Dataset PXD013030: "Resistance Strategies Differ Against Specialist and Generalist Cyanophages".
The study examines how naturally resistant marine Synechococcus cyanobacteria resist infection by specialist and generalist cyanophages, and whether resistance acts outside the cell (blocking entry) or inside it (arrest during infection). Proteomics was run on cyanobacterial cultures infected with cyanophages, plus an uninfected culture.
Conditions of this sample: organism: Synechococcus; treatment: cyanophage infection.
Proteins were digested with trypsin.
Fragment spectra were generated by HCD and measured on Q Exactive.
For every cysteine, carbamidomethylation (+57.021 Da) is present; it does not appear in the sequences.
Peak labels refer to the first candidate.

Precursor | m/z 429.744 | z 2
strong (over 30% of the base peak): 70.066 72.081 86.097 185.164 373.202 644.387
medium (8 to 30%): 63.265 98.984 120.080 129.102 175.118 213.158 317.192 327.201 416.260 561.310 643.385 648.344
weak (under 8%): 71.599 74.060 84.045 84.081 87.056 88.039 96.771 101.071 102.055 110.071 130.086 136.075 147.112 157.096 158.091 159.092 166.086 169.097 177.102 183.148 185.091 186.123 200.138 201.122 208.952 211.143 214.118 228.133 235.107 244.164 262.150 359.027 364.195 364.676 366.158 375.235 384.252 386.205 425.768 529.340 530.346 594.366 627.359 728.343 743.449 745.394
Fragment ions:
175.118 y_1+
262.150 y_2+
375.235 y_3+
561.310 y_4+
648.344 y_5+
745.394 y_6+
373.202 y_6++
211.143 b_2+
158.091 y_1-NH3+
364.195 y_6-H2O++
183.148 a_2+
70.066 immonium P
86.097 immonium L/I
159.092 immonium W
Peptide: LPSWLSR, probability 99%
PTMs: none
Formula: C40H63N11O10
Intensity explained: 39%
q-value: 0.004
Measured neutral mass: 857.473 Da